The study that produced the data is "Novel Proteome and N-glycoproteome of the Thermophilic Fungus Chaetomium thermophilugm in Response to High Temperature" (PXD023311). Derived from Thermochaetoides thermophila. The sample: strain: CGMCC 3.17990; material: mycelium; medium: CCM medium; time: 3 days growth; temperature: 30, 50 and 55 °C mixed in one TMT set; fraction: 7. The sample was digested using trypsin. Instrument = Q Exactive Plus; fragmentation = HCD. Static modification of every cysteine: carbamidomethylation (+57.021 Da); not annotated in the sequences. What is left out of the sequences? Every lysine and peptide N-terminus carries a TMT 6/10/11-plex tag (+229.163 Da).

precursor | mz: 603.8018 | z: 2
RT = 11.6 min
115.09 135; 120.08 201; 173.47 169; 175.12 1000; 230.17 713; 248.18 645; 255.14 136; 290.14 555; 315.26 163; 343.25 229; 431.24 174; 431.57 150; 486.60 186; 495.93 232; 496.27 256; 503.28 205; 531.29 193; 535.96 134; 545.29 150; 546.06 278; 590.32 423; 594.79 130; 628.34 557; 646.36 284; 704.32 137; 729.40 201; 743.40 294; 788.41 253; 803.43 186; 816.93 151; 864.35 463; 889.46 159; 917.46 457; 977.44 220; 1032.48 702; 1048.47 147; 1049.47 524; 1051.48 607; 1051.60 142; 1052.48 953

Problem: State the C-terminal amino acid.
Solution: Arginine (R).

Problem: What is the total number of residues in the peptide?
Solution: 8 residues long.

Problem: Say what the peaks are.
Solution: 175.12 = y1 +R | 290.14 = y2 +D | 704.32 = y6 | 864.35 = y7 +C | 343.25 = b1 +L | 503.28 = b2 +C | 590.32 = b3 +S | 788.41 = b5 +PT | 917.46 = b6 +E | 1032.48 = b7 +D | 315.26 = a1 | 889.46 = a6 | 594.79 = prec-H2O++ | 230.17 = cleaved tag

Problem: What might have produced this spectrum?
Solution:
* LCSPTEDR (99%)

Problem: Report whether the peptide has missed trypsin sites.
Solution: Count: 0.

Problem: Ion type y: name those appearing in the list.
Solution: y1, y2, y6 and y7.